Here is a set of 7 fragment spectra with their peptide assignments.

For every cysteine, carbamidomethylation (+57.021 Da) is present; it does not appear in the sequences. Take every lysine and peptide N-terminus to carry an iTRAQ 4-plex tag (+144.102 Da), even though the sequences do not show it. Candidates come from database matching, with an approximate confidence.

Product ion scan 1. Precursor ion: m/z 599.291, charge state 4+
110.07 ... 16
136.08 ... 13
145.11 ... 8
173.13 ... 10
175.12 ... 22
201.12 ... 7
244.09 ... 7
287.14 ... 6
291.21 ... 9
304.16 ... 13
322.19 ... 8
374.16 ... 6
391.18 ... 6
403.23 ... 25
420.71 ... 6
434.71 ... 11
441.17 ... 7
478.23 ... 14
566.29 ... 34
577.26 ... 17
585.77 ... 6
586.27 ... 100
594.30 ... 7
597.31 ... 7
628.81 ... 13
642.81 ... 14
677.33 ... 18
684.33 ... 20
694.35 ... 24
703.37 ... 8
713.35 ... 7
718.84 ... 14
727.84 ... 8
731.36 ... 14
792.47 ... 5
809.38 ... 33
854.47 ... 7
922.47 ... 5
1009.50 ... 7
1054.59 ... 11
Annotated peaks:
m/z 175.12: y1
m/z 304.16: y2
m/z 403.23: y3
m/z 566.29: y4
m/z 694.35: y5
m/z 809.38: y6
m/z 922.47: y7
m/z 1009.50: y8
m/z 594.30: b4
m/z 731.36: b5
m/z 434.71: b6^2+
m/z 478.23: b7^2+
m/z 586.27: b9^2+
m/z 391.18: b9^3+
m/z 642.81: b10^2+
m/z 287.14: y2-NH3
m/z 677.33: y5-NH3
m/z 713.35: b5-H2O
m/z 577.26: b9-H2O^2+
m/z 684.33: b11-H2O^2+
m/z 727.84: b12-H2O^2+
m/z 703.37: a5
m/z 173.13: internal-SL-CO
m/z 201.12: internal-SL
m/z 244.09: internal-DQ
m/z 441.17: internal-HSTD
m/z 110.07: imm. H
m/z 136.08: imm. Y
m/z 145.11: cleaved tag
Top hit: FQSSHHSTDITSLDQYVER
Certainty: near certain
Lower-ranked matches: none close
Theoretical neutral mass: 2393.1370 Da
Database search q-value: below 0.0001

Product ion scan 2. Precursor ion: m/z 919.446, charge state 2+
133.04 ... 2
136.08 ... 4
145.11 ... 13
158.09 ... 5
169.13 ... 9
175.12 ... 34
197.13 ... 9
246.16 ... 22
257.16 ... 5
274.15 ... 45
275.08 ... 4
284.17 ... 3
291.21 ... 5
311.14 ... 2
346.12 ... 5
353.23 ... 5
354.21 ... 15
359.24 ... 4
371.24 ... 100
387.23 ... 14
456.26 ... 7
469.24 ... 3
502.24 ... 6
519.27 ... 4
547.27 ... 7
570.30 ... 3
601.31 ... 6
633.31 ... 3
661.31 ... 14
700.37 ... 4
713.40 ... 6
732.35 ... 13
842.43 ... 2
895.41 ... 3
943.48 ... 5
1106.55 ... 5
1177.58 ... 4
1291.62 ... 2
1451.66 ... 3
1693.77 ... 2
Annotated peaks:
m/z 175.12: y1
m/z 371.24: y3
m/z 713.40: y6
m/z 842.43: y7
m/z 943.48: y8
m/z 1106.55: y9
m/z 1177.58: y10
m/z 1291.62: y11
m/z 1451.66: y12
m/z 274.15: b1
m/z 387.23: b2
m/z 547.27: b3
m/z 661.31: b4
m/z 732.35: b5
m/z 895.41: b6
m/z 158.09: y1-NH3
m/z 257.16: y2-NH3
m/z 353.23: y3-H2O
m/z 354.21: y3-NH3
m/z 469.24: y4-NH3
m/z 246.16: a1
m/z 359.24: a2
m/z 519.27: a3
m/z 633.31: a4
m/z 169.13: internal-PV-CO
m/z 197.13: internal-PV
m/z 275.08: internal-CN
m/z 346.12: internal-CNA
m/z 133.04: imm. C(cam)
m/z 136.08: imm. Y
m/z 145.11: cleaved tag
Top hit: EICNAYTELNDPVR
Certainty: near certain
Lower-ranked matches: none close
Theoretical neutral mass: 1836.8798 Da
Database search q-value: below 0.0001

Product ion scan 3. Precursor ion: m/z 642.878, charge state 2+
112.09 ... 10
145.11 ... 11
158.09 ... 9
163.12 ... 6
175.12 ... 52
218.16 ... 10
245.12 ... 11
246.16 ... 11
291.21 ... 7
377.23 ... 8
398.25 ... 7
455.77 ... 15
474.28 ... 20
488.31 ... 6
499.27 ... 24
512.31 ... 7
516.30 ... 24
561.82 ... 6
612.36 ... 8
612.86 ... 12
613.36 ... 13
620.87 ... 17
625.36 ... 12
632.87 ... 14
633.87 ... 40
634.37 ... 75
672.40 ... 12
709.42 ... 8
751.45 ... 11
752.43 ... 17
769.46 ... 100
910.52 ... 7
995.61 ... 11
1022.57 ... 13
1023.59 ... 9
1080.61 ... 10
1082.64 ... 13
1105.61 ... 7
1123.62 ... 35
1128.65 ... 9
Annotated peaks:
m/z 175.12: y1
m/z 672.40: y6
m/z 769.46: y7
m/z 246.16: b1
m/z 516.30: b3
m/z 613.36: b4
m/z 910.52: b7
m/z 455.77: b7^2+
m/z 512.31: b8^2+
m/z 158.09: y1-NH3
m/z 245.12: y2-NH3
m/z 751.45: y7-H2O
m/z 752.43: y7-NH3
m/z 1022.57: y9-NH3
m/z 499.27: b3-NH3
m/z 218.16: a1
m/z 488.31: a3
m/z 633.87: precursor-H2O^2+
m/z 634.37: precursor-NH3^2+
m/z 112.09: imm. R-NH3
m/z 145.11: cleaved tag
Top hit: TNRPPLSLSR
Certainty: near certain
Lower-ranked matches: none close
Theoretical neutral mass: 1283.7432 Da
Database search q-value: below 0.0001

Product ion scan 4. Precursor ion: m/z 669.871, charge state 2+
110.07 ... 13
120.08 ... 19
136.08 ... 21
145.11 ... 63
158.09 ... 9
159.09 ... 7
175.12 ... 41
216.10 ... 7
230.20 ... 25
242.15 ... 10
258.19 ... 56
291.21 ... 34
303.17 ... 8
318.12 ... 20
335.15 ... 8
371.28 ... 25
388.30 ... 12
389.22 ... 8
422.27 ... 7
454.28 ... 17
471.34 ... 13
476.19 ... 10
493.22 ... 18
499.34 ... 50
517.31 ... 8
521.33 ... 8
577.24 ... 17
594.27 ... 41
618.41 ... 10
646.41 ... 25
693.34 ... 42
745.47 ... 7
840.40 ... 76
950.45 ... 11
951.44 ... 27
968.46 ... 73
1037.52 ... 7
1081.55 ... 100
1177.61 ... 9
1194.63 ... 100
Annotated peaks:
m/z 175.12: y1
m/z 335.15: y2
m/z 493.22: y4
m/z 594.27: y5
m/z 693.34: y6
m/z 840.40: y7
m/z 968.46: y8
m/z 1081.55: y9
m/z 258.19: b1
m/z 371.28: b2
m/z 499.34: b3
m/z 646.41: b4
m/z 745.47: b5
m/z 158.09: y1-NH3
m/z 318.12: y2-NH3
m/z 476.19: y4-NH3
m/z 577.24: y5-NH3
m/z 950.45: y8-H2O
m/z 951.44: y8-NH3
m/z 230.20: a1
m/z 471.34: a3
m/z 618.41: a4
m/z 242.15: internal-LQ
m/z 389.22: internal-LQF
m/z 120.08: imm. F
m/z 145.11: cleaved tag
Top hit: LLQFVTGTCR
Certainty: near certain
Lower-ranked matches: none close
Theoretical neutral mass: 1337.7247 Da
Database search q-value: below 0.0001

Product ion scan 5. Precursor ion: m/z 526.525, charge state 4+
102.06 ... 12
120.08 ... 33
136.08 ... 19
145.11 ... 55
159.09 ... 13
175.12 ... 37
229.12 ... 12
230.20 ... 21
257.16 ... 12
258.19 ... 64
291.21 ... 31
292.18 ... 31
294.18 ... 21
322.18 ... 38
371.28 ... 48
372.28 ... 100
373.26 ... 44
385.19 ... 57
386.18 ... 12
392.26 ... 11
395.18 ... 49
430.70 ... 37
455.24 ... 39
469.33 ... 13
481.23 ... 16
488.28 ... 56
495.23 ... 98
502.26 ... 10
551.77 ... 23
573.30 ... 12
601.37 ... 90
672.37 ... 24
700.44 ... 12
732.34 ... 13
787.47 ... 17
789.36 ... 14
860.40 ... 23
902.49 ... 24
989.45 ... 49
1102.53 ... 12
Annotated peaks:
m/z 175.12: y1
m/z 373.26: y3
m/z 488.28: y4
m/z 601.37: y5
m/z 700.44: y6
m/z 787.47: y7
m/z 902.49: y8
m/z 502.26: b3
m/z 732.34: b5
m/z 789.36: b6
m/z 395.18: b6^2+
m/z 860.40: b7
m/z 430.70: b7^2+
m/z 989.45: b8
m/z 495.23: b8^2+
m/z 1102.53: b9
m/z 551.77: b9^2+
m/z 257.16: y2-NH3
m/z 292.18: y5-H2O^2+
m/z 386.18: b6-H2O^2+
m/z 229.12: internal-LD
m/z 102.06: imm. E
m/z 136.08: imm. Y
m/z 145.11: cleaved tag
Top hit: GHYTEGAELVDSVLDVVR
Certainty: near certain
Lower-ranked matches: none close
Theoretical neutral mass: 2102.0766 Da
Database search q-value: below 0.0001

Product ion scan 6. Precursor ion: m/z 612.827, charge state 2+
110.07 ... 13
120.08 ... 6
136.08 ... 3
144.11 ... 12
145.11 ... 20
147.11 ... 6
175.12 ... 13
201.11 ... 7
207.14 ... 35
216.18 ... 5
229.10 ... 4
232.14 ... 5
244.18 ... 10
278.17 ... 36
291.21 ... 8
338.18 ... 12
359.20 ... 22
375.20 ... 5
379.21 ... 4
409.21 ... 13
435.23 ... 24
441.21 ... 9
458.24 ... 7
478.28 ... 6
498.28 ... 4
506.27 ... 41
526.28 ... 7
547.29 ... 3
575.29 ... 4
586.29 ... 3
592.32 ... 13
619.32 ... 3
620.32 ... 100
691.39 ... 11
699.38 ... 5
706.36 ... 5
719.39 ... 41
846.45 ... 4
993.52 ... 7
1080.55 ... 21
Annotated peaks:
m/z 175.12: y1
m/z 458.24: y4
m/z 586.29: y5
m/z 699.38: y6
m/z 846.45: y7
m/z 993.52: y8
m/z 232.14: b1
m/z 379.21: b2
m/z 526.28: b3
m/z 441.21: y4-NH3
m/z 498.28: a3
m/z 120.08: imm. F
m/z 145.11: cleaved tag
Top hit: SFFLQPGER
Certainty: very likely
Lower-ranked matches: none close
Theoretical neutral mass: 1223.6421 Da
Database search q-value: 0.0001

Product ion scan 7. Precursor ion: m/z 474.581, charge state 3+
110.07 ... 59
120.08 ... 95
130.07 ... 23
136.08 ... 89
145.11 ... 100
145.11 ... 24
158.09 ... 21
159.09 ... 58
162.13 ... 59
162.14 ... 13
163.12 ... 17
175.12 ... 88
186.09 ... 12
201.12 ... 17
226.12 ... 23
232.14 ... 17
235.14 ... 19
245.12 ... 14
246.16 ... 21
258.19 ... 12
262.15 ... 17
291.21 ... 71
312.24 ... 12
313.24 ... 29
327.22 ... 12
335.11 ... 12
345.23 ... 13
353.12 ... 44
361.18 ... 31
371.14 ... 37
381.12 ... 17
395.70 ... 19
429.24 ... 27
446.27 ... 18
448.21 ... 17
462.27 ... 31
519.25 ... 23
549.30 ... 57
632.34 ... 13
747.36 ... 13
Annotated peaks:
m/z 175.12: y1
m/z 448.21: y4
m/z 519.25: y5
m/z 632.34: y6
m/z 747.36: y7
m/z 429.24: b2
m/z 395.70: b5^2+
m/z 158.09: y1-NH3
m/z 110.07: imm. H
m/z 120.08: imm. F
m/z 145.11: cleaved tag
Top hit: FHFVDLAGSER
Certainty: near certain
Lower-ranked matches: none close
Theoretical neutral mass: 1420.7221 Da
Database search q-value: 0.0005

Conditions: The sample was taken from Mus musculus. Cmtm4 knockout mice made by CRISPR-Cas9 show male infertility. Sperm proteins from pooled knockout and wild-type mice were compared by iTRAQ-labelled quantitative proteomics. Sample details: material: sperm; itraq mix: Cmtm4 knockout and wild type. The digest was prepared with trypsin. The instrument was Q Exactive.